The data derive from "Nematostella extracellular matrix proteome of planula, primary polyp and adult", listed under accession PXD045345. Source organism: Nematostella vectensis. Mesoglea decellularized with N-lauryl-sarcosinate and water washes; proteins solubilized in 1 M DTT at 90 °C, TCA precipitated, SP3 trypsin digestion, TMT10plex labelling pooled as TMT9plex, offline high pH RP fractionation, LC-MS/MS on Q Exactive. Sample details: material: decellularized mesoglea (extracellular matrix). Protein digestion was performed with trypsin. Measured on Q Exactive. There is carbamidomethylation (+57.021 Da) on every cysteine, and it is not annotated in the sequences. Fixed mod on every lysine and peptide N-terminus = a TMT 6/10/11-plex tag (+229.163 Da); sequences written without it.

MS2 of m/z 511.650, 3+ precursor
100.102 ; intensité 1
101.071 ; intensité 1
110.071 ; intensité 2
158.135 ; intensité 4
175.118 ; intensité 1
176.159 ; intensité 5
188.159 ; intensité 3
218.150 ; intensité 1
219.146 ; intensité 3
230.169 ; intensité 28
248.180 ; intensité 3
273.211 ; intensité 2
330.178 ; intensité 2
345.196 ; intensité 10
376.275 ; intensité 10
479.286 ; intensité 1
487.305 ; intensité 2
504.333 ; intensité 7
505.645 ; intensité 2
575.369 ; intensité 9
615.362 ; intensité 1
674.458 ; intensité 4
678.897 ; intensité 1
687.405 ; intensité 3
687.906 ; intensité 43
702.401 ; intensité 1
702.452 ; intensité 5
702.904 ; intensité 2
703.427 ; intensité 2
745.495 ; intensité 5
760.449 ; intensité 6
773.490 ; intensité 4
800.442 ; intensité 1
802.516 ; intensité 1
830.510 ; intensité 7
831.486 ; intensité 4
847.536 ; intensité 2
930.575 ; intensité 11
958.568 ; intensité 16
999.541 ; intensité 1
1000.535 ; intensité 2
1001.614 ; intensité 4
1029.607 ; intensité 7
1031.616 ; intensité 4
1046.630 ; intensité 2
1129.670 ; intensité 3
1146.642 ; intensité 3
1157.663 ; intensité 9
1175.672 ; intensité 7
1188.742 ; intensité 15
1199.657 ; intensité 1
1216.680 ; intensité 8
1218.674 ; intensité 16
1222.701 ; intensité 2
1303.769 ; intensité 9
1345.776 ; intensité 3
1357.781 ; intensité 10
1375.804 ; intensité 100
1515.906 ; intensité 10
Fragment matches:
| m/z | ion |
|---|---|
| 376.275 | y1 +K |
| 504.333 | y2 +Q |
| 575.369 | y3 +A |
| 703.427 | y4 +Q |
| 760.449 | y5 +G |
| 831.486 | y6 +A |
| 1188.742 | y7 +K |
| 345.196 | b1 +D |
| 702.452 | b2 +K |
| 773.490 | b3 +A |
| 830.510 | b4 +G |
| 958.568 | b5 +Q |
| 1029.607 | b6 +A |
| 1157.663 | b7 +Q |
| 487.305 | y2-NH3 |
| 674.458 | a2 |
| 745.495 | a3 |
| 802.516 | a4 |
| 930.575 | a5 |
| 1001.614 | a6 |
| 1129.670 | a7 |
| 505.645 | prec-H2O^3 |
| 101.071 | immonium Q |
| 230.169 | cleaved tag |
Candidates, best first: {"DKAGQAQK": "99%"}
Molecular formula: C58[13C]12H120N15[15N]3O19; Theoretical neutral mass: 1531.9291 Da; Intensity explained: 40%; Species: Nematostella vectensis; Observed mass: 1531.928 Da; Residues the ladder does not order: none